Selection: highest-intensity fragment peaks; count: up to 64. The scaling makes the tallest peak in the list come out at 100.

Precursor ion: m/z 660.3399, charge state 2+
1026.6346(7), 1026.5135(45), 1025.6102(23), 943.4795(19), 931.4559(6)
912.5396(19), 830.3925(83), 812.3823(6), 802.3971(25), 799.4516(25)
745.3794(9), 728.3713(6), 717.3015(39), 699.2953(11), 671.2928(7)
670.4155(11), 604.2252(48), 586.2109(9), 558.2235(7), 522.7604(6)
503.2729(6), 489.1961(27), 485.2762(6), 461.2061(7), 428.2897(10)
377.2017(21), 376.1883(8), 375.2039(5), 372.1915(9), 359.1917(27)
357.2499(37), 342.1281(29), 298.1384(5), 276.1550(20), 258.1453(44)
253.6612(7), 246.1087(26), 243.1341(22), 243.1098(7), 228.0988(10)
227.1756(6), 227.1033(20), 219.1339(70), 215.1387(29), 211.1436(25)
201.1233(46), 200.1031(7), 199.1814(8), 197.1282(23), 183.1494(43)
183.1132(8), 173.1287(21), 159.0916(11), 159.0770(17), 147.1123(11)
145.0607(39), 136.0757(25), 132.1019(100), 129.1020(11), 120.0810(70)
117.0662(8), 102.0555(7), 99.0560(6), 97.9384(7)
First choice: LPEDFDLLTGSL
Assignment confidence: 99%
Modified residues: none
Formula: C60H94N12O21
Error: -0.3 ppm
Share of listed intensity explained: 73%
From protein: Calponin-homology (CH) domain-containing protein (NEMVEDRAFT_v1g239614, A7RNL3)
Location: 2708-2719
Organism: Nematostella vectensis
Ions assigned:
* 132.1019 = y1
* 830.3925 = b7
* 219.1339 = y2
* 120.0810 = Imm-F
* 604.2252 = internal PEDFD
* 201.1233 = y2-H2O
* 1026.5135 = b9-H2O
* 258.1453 = y3-H2O
* 183.1494 = a2
* 717.3015 = b6
* 145.0607 = internal GS
* 342.1281 = internal PED
* 215.1387 = internal LT
* 489.1961 = internal PEDF
* 359.1917 = y4-H2O
* 246.1087 = internal TGS
* 211.1436 = b2
* 802.3971 = a7
* 197.1282 = internal LT-H2O
* 377.2017 = y4
* 227.1033 = internal PE
* 276.1550 = y3
* 943.4795 = b8
* 159.0770 = internal TG
* 699.2953 = b6-H2O
* 228.0988 = internal TGS-H2O
* 117.0662 = internal GS-CO
* 199.1814 = internal LL-CO
* 376.1883 = internal FDL
* 102.0555 = Imm-E
* 812.3823 = b7-H2O
* 227.1756 = internal LL

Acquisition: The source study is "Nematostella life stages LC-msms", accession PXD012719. Sampled organism(s): Nematostella vectensis. Digestion: trypsin. Spectra were acquired on Q Exactive. Where isotope peaks gave a fragment's charge, it was converted to its singly charged m/z.